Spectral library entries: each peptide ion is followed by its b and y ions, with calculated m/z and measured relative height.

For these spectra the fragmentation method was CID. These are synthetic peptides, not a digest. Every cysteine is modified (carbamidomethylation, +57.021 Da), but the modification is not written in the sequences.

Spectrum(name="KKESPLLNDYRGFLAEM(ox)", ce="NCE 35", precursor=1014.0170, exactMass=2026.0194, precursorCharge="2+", peaks=[(295.096, 12, "y2"), (366.133, 35, "y3"), (386.240, 98, "b3"), (473.272, 181, "b4"), (479.217, 46, "y4"), (559.253, 13, "y9^2+"), (570.325, 36, "b5"), (616.274, 9, "y10^2+"), (626.285, 27, "y5"), (672.816, 38, "y11^2+"), (672.867, 38, "b11^2+"), (683.307, 142, "y6"), (683.409, 142, "b6"), (701.378, 39, "b12^2+"), (729.358, 23, "y12^2+"), (774.912, 52, "b13^2+"), (777.885, 24, "y13^2+"), (796.493, 277, "b7"), (821.401, 64, "y14^2+"), (839.408, 135, "y7"), (866.973, 212, "b15^2+"), (885.922, 12, "y15^2+"), (910.536, 203, "b8"), (1002.471, 762, "y8"), (1025.563, 1000, "b9")])

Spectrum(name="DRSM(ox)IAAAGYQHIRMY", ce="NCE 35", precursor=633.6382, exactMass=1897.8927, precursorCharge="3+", peaks=[(180.087, 4, "b3^2+"), (182.081, 40, "y1"), (235.115, 30, "y3^2+"), (272.135, 25, "b2"), (310.147, 78, "b5^2+"), (313.122, 89, "y2"), (345.666, 79, "b6^2+"), (359.167, 47, "b3"), (360.187, 333, "y5^2+"), (381.184, 101, "b7^2+"), (416.703, 111, "b8^2+"), (424.216, 86, "y6^2+"), (445.213, 88, "b9^2+"), (469.223, 754, "y3"), (505.747, 108, "y7^2+"), (506.203, 218, "b4"), (534.258, 650, "y8^2+"), (569.777, 190, "y9^2+"), (582.307, 744, "y4"), (590.774, 169, "b11^2+"), (605.295, 324, "y10^2+"), (619.287, 399, "b5"), (640.814, 69, "y11^2+"), (659.304, 625, "b12^2+"), (690.324, 202, "b6"), (697.356, 181, "y12^2+"), (715.846, 299, "b13^2+"), (719.366, 1000, "y5"), (761.361, 390, "b7"), (793.896, 337, "b14^2+"), (814.390, 113, "y14^2+"), (832.398, 399, "b8"), (847.424, 460, "y6"), (859.417, 525, "b15^2+"), (889.420, 493, "b9"), (892.440, 46, "y15^2+"), (1010.488, 112, "y7"), (1052.483, 151, "b10"), (1067.509, 209, "y8"), (1138.546, 110, "y9"), (1180.542, 176, "b11"), (1209.583, 53, "y10"), (1280.620, 3, "y11"), (1317.600, 2, "b12"), (1430.685, 3, "b13")])

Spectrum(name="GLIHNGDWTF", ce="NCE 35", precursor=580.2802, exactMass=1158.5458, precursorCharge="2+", peaks=[(166.086, 76, "y1"), (171.113, 3, "b2"), (267.134, 291, "y2"), (268.153, 34, "b5^2+"), (284.197, 13, "b3"), (354.177, 4, "b7^2+"), (421.256, 48, "b4"), (438.685, 18, "y7^2+"), (447.217, 33, "b8^2+"), (453.213, 84, "y3"), (495.227, 48, "y8^2+"), (497.741, 1000, "b9^2+"), (535.299, 34, "b5"), (568.240, 17, "y4"), (592.320, 21, "b6"), (625.262, 8, "y5"), (707.347, 158, "b7"), (739.305, 34, "y6"), (876.363, 76, "y7"), (893.426, 493, "b8"), (989.448, 27, "y8"), (994.474, 563, "b9"), (1102.532, 1, "y9")])